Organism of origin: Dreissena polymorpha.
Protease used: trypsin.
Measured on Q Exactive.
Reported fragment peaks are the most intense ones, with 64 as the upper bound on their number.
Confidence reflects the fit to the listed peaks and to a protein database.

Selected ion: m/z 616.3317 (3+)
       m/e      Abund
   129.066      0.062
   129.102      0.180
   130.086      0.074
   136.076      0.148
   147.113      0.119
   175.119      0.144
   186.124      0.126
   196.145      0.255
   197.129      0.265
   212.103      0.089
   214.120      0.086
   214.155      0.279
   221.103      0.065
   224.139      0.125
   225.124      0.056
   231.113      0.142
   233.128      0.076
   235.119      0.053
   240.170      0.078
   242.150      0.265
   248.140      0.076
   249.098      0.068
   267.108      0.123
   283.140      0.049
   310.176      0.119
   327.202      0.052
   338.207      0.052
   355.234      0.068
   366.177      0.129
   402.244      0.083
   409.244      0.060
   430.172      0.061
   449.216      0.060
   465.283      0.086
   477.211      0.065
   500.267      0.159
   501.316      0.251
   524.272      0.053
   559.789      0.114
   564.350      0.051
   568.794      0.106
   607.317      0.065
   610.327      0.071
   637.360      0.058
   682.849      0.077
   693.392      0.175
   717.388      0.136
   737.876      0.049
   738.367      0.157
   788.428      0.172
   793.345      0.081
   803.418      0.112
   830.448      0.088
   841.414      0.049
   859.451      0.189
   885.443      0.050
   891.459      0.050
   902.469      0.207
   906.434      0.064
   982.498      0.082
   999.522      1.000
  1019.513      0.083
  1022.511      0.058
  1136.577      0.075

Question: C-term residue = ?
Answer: Residue: arginine (R).

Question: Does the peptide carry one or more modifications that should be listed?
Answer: No.

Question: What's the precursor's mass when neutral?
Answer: 1845.973 Da, calculated as (m/z − 1.00728) × 3.

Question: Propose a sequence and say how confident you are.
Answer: {"QLLQVEHPNATDVVQR": 0.99}

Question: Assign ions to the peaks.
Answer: 175.119 (y1), 402.244 (y3), 501.316 (y4), 717.388 (y6), 788.428 (y7), 902.469 (y8), 999.522 (y9), 500.267 (y9++), 1136.577 (y10), 568.794 (y10++), 682.849 (y12++), 803.418 (y14++), 242.150 (b2), 355.234 (b3), 885.443 (y8-NH3), 982.498 (y9-NH3), 559.789 (y10-H2O++), 737.876 (y13-H2O++), 738.367 (y13-NH3++), 224.139 (b2-H2O), 225.124 (b2-NH3), 338.207 (b3-NH3), 465.283 (b4-H2O), 564.350 (b5-H2O), 693.392 (b6-H2O), 830.448 (b7-H2O), 607.317 (b11-H2O++), 214.155 (a2), 610.327 (prec-H2O+++), 212.103 (internal-PN), 235.119 (internal-HP), 249.098 (internal-EH-H2O), 267.108 (internal-EH), 283.140 (internal-PNA), 327.202 (internal-VVQ), 366.177 (internal-VEH)

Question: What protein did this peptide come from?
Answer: Uncharacterized protein (DPMN_099617, A0A9D4LF77), residues 40 to 55.

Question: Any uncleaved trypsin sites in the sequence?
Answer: It has none.

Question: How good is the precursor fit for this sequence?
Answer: The error is +1.9 ppm, given a calculated m/z of 616.3305.

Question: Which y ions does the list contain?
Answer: y1, y3, y4, y6, y7, y8, y9, y10, y12 and y14.